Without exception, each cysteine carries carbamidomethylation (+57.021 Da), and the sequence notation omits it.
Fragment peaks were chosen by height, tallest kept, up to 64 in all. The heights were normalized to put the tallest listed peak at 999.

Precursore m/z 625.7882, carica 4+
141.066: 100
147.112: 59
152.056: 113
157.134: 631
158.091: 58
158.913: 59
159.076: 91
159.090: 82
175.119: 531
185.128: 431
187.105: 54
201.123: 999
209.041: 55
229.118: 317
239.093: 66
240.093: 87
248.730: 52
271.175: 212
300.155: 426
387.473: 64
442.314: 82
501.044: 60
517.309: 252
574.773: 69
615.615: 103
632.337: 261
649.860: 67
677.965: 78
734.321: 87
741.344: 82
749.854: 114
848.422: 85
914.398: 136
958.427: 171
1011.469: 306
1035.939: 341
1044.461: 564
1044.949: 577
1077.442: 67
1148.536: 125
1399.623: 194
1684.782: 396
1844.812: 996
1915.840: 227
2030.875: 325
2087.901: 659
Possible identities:
1. IADLGN(+0.98)ACWVNHHYTDDIQTR	95%
Modified residues: deamidation on N6 | Calculated mass: 2499.1237 Da | Mass error: -0.0 ppm | Matched intensity: 82% | Backbone bonds with an ion: 15 of 20 | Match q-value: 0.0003 | Taxon: Caenorhabditis elegans | Observed mass: 2499.124 Da
Annotation: 157.134 is a(2), 158.091 is y(1)-NH3, 159.090 is immonium W, 175.119 is y(1), 185.128 is b(2), 201.123 is int. DL-CO, 229.118 is int. DL, 300.155 is b(3), 517.309 is y(4), 574.773 is y(9) 2+, 615.615 is y(14) 3+, 632.337 is y(5), 734.321 is y(18) 3+, 741.344 is y(12)-NH3 2+, 749.854 is y(12) 2+, 848.422 is y(7), 914.398 is y(14)-NH3 2+, 958.427 is y(15) 2+, 1011.469 is y(8), 1035.939 is y(17)-NH3 2+, 1044.461 is y(17) 2+, 1148.536 is y(9), 1399.623 is y(11), 1684.782 is y(13), 1844.812 is y(14), 1915.840 is y(15), 2030.875 is y(16), 2087.901 is y(17)

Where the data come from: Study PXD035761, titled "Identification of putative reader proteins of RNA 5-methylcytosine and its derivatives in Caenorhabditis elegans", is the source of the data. The sample derives from Caenorhabditis elegans. Experimental condition: material: whole worm lysate, RNA bait pulldown; time: gravid adult; medium: NGM plates with E. coli HB101. Proteins were cut into peptides with trypsin. Acquisition instrument: Q Exactive. Charge deconvolution was applied to those fragments whose charge was readable.